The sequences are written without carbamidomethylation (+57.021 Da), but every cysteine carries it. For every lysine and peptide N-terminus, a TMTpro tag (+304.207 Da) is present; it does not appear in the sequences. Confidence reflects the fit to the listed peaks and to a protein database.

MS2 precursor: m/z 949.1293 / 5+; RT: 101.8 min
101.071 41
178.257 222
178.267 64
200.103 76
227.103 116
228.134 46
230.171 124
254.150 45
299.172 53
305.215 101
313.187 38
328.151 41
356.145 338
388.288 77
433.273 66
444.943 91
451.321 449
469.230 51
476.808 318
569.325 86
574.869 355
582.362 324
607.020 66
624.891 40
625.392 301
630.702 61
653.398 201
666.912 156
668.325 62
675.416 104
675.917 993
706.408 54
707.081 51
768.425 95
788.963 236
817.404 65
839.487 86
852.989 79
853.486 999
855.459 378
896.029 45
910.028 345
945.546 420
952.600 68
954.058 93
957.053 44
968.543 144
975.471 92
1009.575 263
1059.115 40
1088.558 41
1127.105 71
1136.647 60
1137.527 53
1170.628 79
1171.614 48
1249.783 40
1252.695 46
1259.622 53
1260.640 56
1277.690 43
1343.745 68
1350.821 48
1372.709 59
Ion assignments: 101.07: imm(Q) | 200.10: AQ internal | 227.10: PE internal | 228.13: QV internal | 299.17: AQV internal | 305.22: intact tag | 313.19: IAQ internal | 328.15: TPE internal | 356.15: PEE internal | 433.27: b1 | 451.32: y1 | 469.23: PEEI internal | 476.81: b3^2+ | 574.87: b5^2+ | 582.36: y2 | 625.39: b6^2+ | 653.40: y3 | 666.91: b7-18^2+ | 668.33: PEEIAQ internal | 675.92: b7^2+ | 768.43: y4 | 788.96: b9^2+ | 853.49: b10^2+ | 855.46: y5 | 910.03: b11^2+ | 945.55: b12^2+ | 952.60: b3 | 957.05: y12^2+ | 968.54: y6 | 1009.58: b13^2+ | 1059.12: b14^2+ | 1127.11: y16^2+ | 1136.65: b16-17^2+ | 1170.63: y17^2+ | 1249.78: b6 | 1252.70: y9 | 1277.69: y19^2+ | 1350.82: b7
Ranking:
  QSKPVTTPEEIAQVATISAN(-nh3)GDKDIGNIISDAMK - more likely than not
Neutral mass: 4740.610 Da

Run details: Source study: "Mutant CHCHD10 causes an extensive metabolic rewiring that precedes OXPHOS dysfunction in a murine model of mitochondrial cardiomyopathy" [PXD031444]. Species of origin: Mus musculus. Conditions of this sample: material: heart. Proteolysis: trypsin. Acquired on Orbitrap Fusion Lumos with HCD.